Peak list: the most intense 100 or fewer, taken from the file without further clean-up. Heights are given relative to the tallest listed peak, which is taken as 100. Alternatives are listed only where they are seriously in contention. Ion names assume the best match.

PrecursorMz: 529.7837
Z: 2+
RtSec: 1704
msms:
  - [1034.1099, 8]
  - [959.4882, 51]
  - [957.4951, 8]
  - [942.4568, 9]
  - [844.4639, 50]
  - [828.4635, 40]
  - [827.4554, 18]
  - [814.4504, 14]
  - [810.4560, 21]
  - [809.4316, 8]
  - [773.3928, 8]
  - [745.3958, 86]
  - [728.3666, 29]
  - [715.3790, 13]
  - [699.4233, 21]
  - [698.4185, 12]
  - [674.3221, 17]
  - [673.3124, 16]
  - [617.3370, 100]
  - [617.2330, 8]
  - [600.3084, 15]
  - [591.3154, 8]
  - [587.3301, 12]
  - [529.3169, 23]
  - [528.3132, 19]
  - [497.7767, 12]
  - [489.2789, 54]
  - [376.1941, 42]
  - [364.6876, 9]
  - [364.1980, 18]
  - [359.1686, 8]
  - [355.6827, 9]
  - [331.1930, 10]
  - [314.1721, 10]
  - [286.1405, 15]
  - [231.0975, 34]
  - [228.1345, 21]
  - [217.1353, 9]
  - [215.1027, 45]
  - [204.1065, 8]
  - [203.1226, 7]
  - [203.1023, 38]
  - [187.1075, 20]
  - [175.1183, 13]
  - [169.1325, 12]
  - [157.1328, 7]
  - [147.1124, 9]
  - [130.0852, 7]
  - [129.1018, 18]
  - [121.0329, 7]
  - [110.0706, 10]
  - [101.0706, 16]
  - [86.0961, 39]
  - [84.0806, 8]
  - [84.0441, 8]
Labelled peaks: 617.3370: y5, 745.3958: y6, 489.2789: y4, 959.4882: y8, 844.4639: y7, 215.1027: b2, 376.1941: y3, 86.0961: imm. L/I, 728.3666: y6-NH3, 228.1345: int. VQ, 187.1075: a2, 364.1980: y6-H2O++, 101.0706: imm. Q, 600.3084: y5-NH3, 175.1183: y1, 314.1721: b3, 942.4568: y8-NH3, 364.6876: y6-NH3++, 359.1686: y3-NH3, 84.0441: imm. Q-NH3
Best match: VDVQQLSNR (very high, 99%)
Mods: none; Elemental formula: C43H75N15O16; Bond coverage: 7 of 8; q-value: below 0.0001; Protein: WD domain, G-beta repeat-containing protein (TGME49_232380, A0A125YKQ0); Location: 587-595; Taxon: Toxoplasma gondii; Precursor neutral mass: 1057.553 Da; Residues the ladder does not order: S7-N8

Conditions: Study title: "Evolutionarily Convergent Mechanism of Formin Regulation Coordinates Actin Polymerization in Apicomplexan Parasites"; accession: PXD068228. Species: Toxoplasma gondii ME49. Digestion: trypsin. For these measurements the instrument was Orbitrap Eclipse.